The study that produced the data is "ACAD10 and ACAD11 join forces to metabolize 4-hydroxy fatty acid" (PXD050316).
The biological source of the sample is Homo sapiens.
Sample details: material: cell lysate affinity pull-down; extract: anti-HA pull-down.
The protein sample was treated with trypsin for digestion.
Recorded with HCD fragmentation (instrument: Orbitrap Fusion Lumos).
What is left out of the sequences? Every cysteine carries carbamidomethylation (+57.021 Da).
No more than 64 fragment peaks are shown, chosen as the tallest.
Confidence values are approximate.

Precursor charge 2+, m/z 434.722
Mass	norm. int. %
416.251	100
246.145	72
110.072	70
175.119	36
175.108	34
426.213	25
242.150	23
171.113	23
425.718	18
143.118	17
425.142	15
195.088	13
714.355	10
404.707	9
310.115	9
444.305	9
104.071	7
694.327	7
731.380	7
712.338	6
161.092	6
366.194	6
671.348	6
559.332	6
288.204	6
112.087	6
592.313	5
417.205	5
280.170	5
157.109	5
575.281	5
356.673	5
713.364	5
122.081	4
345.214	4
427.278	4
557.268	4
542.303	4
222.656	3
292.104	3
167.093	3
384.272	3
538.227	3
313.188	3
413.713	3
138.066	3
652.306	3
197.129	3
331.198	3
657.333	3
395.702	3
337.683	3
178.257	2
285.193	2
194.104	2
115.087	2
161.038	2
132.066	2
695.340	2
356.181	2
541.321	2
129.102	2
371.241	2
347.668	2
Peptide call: not identified